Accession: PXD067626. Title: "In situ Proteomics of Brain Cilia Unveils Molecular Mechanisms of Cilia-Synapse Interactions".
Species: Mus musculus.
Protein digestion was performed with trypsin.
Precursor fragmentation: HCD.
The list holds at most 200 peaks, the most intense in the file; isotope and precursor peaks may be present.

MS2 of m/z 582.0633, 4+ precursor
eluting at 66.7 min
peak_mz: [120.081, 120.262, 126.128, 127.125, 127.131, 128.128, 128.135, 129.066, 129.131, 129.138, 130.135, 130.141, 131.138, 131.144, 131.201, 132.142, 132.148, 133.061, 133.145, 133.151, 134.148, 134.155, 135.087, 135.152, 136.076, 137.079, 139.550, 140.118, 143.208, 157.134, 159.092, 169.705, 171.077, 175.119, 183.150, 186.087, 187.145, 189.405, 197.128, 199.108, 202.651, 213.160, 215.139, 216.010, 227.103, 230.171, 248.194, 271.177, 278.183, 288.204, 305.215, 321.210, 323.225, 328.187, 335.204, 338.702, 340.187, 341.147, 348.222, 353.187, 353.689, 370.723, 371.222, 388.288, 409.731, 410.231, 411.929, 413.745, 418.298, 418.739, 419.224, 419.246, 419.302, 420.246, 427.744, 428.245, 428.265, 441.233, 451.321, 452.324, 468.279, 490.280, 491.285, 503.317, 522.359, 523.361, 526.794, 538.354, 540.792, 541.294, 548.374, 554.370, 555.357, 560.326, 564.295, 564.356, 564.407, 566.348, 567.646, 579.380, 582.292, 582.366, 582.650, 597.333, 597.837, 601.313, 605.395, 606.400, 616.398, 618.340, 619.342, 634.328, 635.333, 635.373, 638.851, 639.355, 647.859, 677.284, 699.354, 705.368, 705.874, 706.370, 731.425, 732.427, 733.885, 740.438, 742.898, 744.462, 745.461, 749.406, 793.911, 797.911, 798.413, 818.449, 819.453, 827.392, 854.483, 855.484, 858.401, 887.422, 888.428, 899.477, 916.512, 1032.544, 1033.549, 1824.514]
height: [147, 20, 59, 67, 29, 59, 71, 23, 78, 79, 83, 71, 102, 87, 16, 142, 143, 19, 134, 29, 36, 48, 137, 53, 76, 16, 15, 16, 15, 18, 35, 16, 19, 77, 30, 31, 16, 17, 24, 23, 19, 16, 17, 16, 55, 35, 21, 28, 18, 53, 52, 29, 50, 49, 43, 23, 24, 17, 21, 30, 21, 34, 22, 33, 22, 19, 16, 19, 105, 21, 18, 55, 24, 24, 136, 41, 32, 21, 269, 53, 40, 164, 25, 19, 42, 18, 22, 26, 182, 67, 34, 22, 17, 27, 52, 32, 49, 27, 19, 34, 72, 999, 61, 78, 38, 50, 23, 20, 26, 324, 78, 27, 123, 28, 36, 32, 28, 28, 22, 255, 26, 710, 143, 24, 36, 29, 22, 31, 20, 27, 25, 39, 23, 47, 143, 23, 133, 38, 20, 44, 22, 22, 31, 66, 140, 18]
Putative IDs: {"(+304.21)-IHNANPELTDGQIQAMLR": 0.99}
Molecular formula: C93[13C]7H166N28[15N]2O31S; Calculated mass: 2324.2232 Da; Intensity explained: 45%; Backbone bonds with an ion: 16 of 17; Taxon: Mus musculus
Fragment annotation: reporter (126.128), reporter (127.125), reporter (127.131), reporter (128.128), reporter (128.135), reporter (129.131), reporter (129.138), reporter (130.135), reporter (130.141), reporter (131.138), reporter (131.144), reporter (132.142), reporter (132.148), reporter (133.145), reporter (133.151), reporter (134.148), reporter (134.155), reporter (135.152), y1 (175.119), y2-NH3 (271.177), b2++ (278.183), y2 (288.204), intact tag (305.215), b3++ (335.204), int. PEL (340.187), int. NPE (341.147), b4++ (370.723), b4++ iso1 (371.222), b1 (418.298), b5-H2O++ (418.739), y3 (419.246), y3 iso1 (420.246), b5++ (427.744), b5++ iso1 (428.245), int. PELT (441.233), y4 (490.280), y4 iso1 (491.285), b7++ (540.792), b7++ iso1 (541.294), b2 (555.357), b8++ (597.333), b8++ iso1 (597.837), y5-NH3 (601.313), y5 (618.340), y5 iso1 (619.342), b9-H2O++ (638.851), b9-H2O++ iso1 (639.355), b9++ (647.859), b10++ (705.368), b10++ iso1 (705.874), y6 (731.425), y6 iso1 (732.427), b11++ (733.885), b4 (740.438), b12++ (797.911), b12++ iso1 (798.413), b5 (854.483), b5 iso1 (855.484), y8-NH3 (899.477), y8 (916.512)